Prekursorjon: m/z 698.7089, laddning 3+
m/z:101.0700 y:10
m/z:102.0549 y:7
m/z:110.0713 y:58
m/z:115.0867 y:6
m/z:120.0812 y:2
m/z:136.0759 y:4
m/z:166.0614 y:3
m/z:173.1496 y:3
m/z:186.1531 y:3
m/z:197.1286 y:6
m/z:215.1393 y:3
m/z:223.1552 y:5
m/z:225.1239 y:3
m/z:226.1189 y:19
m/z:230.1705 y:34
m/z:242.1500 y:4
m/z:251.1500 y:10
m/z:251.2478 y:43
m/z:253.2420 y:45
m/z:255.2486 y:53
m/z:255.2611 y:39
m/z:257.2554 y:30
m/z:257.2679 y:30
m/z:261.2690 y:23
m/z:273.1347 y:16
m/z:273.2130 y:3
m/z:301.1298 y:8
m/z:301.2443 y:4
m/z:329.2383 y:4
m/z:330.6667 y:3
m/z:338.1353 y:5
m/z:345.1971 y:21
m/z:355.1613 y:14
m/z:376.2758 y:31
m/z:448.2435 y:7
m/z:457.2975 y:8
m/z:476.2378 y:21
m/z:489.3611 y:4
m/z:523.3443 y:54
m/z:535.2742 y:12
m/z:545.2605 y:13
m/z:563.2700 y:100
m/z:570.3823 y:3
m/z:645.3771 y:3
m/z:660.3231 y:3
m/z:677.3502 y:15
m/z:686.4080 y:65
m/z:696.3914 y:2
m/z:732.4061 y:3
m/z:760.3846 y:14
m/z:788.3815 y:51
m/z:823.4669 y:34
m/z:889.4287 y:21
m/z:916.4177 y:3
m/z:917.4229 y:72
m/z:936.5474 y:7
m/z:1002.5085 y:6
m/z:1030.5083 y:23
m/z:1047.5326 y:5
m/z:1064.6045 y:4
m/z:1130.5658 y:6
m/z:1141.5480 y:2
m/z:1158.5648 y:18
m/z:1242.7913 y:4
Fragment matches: 101.0700 -> Imm-Q | 102.0549 -> Imm-E | 110.0713 -> Imm-H | 120.0812 -> Imm-F | 136.0759 -> Imm-Y | 223.1552 -> int(LH-CO) | 226.1189 -> int(PQ) | 230.1705 -> intact tag | 242.1500 -> int(LQ) | 251.1500 -> int(LH) | 273.1347 -> int(HY-CO) | 301.1298 -> int(HY) | 345.1971 -> b1 | 355.1613 -> int(PQE) | 376.2758 -> y1 | 448.2435 -> a2 | 476.2378 -> b2 | 523.3443 -> y2 | 535.2742 -> a3 | 545.2605 -> b3-H2O | 563.2700 -> b3 | 660.3231 -> b4 | 686.4080 -> y3 | 760.3846 -> a5 | 788.3815 -> b5 | 823.4669 -> y4 | 889.4287 -> a6 | 917.4229 -> b6 | 936.5474 -> y5 | 1002.5085 -> a7 | 1030.5083 -> b7 | 1064.6045 -> y6 | 1130.5658 -> a8 | 1141.5480 -> b8-NH3 | 1158.5648 -> b8
Match: [+229.1629]-DMSPQELQLHYFK[+229.1629], confident, 99%
Mods: a TMT 6/10/11-plex tag on the N-terminus and a TMT 6/10/11-plex tag on K13
Precursor mass error: +1.3 ppm
Intensity explained: 69%
Protein's organism: Cyprinodon variegatus
Neutral mass: 2093.105 Da
Order not shown by the fragments: none

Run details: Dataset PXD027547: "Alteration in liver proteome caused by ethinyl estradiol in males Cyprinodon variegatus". The sample was prepared from Cyprinodon variegatus. The sample: run type: fraction series; material: liver; sex: male; TMT mix: 5 ethinyl estradiol 100 ng/L pools and 5 solvent control (DMSO) pools; time: 7 days exposure. Proteins were digested with trypsin. Spectra from LTQ Orbitrap Elite.